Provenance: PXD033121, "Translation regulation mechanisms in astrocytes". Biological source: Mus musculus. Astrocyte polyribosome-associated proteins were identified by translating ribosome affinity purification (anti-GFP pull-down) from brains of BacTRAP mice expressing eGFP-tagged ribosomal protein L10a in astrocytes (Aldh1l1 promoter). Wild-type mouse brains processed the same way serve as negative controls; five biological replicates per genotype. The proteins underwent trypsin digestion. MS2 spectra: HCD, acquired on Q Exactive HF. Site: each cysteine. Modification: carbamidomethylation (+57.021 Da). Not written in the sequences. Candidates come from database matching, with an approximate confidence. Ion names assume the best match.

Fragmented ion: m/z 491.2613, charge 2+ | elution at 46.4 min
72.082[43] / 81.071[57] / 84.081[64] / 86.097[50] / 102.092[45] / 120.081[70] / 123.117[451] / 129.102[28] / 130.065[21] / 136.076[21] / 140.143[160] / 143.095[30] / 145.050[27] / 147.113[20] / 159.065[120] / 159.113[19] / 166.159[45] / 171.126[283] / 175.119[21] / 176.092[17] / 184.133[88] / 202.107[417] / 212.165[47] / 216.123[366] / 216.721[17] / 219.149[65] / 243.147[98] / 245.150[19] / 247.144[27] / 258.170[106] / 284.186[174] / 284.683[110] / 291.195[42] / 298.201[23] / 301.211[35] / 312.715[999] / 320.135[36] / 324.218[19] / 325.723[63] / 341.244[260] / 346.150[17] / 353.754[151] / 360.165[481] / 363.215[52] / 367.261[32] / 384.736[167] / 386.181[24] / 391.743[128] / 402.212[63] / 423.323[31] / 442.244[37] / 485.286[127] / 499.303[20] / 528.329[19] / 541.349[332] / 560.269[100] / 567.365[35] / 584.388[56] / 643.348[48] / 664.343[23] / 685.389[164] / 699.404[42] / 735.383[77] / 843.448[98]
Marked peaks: imm(V) 72.082, imm(F) 120.081, y1 175.119, a2 219.149, b2 247.144, b5-H2O 442.244, y6 664.343, y7 735.383
Top candidate: VFAAAAFER
Chance of being right: 0.90
Mods: none
Mass error: +0.1 ppm
Bonds covered: 3 of 8
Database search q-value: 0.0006
Measured neutral mass: 980.508 Da